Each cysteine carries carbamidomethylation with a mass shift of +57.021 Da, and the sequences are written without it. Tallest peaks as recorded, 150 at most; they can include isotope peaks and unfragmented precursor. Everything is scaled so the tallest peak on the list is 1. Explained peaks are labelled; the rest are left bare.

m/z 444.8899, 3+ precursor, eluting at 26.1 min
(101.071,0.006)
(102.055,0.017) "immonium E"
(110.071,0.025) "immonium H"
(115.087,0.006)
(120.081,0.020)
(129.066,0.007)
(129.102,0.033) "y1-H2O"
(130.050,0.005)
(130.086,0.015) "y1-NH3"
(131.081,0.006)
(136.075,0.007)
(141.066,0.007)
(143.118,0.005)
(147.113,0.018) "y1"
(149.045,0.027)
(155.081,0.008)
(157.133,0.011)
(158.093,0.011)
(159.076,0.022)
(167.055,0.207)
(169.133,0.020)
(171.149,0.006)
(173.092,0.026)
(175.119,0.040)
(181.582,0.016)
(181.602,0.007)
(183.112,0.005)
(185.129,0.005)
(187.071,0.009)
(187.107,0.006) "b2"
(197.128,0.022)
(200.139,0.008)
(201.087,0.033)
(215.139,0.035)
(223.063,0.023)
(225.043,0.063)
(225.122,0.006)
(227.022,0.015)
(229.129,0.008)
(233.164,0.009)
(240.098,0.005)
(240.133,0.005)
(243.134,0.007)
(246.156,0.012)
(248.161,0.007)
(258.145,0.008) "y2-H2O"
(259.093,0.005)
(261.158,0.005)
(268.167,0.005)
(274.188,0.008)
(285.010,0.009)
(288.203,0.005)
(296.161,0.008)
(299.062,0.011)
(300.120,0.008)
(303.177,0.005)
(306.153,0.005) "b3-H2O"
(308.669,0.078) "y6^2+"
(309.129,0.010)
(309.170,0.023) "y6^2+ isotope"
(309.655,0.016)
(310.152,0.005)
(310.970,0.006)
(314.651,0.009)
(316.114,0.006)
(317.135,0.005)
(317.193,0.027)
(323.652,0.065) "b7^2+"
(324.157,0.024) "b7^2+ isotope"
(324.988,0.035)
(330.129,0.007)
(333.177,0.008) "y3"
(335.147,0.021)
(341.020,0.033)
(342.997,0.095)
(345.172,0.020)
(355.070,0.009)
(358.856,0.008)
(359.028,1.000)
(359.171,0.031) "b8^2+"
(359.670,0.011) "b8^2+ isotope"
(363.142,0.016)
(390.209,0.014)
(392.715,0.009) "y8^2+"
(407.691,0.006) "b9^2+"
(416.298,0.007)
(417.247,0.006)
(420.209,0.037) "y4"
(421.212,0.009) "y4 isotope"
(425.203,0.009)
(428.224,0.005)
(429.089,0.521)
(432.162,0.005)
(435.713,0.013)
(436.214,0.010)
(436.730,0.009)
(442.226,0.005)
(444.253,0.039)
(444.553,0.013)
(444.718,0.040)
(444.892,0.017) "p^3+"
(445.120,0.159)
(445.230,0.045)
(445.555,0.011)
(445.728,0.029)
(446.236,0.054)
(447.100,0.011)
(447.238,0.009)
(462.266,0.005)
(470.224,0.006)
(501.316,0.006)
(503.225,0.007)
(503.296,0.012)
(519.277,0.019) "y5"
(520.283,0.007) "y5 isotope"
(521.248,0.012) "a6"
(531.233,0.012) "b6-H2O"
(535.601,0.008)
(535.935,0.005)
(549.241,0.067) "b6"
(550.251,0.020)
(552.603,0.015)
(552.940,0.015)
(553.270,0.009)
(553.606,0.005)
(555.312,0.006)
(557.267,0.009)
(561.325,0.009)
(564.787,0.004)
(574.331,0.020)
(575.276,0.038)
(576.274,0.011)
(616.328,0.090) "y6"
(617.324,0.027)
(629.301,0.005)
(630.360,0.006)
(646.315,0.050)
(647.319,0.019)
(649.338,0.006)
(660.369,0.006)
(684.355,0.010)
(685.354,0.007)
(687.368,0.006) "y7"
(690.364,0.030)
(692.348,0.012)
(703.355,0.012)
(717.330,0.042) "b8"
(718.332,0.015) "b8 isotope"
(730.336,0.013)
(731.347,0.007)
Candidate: SVHN(-nh3)GAPAPVSGEK
Conf.: 0.35

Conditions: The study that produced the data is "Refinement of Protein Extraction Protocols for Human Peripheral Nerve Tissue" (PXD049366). Sample organism: Homo sapiens. Sample conditions: material: sural nerve tissue, fresh frozen; extract: RIPA buffer then 8 M urea, Bullet Blender; dose: 4700 µg tissue. The peptides come from proteins digested with trypsin. Spectra were recorded on Orbitrap Eclipse using HCD fragmentation.